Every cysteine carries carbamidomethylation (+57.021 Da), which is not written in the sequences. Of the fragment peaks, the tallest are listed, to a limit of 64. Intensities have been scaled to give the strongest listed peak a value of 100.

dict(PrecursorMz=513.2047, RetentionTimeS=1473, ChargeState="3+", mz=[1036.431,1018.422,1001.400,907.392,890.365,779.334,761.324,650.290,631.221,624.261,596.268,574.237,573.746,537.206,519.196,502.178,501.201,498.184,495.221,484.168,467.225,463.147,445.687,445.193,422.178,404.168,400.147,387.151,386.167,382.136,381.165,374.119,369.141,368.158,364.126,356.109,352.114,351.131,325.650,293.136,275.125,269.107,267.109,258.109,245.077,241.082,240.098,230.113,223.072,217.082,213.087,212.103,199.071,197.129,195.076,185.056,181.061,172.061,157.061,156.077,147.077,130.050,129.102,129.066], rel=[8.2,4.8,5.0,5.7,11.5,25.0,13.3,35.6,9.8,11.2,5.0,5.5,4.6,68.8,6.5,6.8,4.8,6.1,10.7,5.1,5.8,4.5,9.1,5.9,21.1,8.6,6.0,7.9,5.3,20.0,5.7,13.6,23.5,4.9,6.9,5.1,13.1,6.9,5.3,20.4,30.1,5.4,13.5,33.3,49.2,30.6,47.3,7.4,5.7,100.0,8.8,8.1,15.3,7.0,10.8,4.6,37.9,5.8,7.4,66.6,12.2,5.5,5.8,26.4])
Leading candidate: DEEQEQEIDEHH
Probability correct: 99%
Elemental formula: C61H88N18O29
Mass error: -2.7 ppm
Explained intensity: 74%
Source protein: Tubulin beta chain (LOC113494443, A0A7E5VK44)
Organism: Trichoplusia ni
Precursor neutral mass: 1536.592 Da
Labelled peaks: 156.077 is y1, 293.136 is y2, 422.178 is y3, 537.206 is y4, 269.107 is y4^2+, 650.290 is y5, 325.650 is y5^2+, 779.334 is y6, 907.392 is y7, 1036.431 is y8, 245.077 is b2, 374.119 is b3, 502.178 is b4, 631.221 is b5, 1001.400 is b8, 275.125 is y2-H2O, 404.168 is y3-H2O, 519.196 is y4-H2O, 761.324 is y6-H2O, 381.165 is y6-H2O^2+, 890.365 is y7-NH3, 445.193 is y7-H2O^2+, 445.687 is y7-NH3^2+, 1018.422 is y8-H2O, 573.746 is y9-H2O^2+, 574.237 is y9-NH3^2+, 356.109 is b3-H2O, 484.168 is b4-H2O, 217.082 is a2, 230.113 is int EQ-CO, 240.098 is int EQ-H2O, 258.109 is int EQ, 267.109 is int EH, 364.126 is int DEH-H2O, 368.158 is int QEQ-H2O, 369.141 is int EEQ-H2O, 382.136 is int DEH, 386.167 is int QEQ, 387.151 is int EEQ, 495.221 is int IDEH

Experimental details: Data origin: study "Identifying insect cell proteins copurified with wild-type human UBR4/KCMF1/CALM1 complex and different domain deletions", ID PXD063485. Origin (species): Trichoplusia ni. Conditions of this sample: strain: High Five cells; material: purified recombinant human UBR4/KCMF1/CALM1 complex with copurified insect proteins; extract: HisTrap affinity and size-exclusion purification. Digestion protease: Asp-N. MS/MS on Orbitrap Exploris 480, fragmentation by HCD.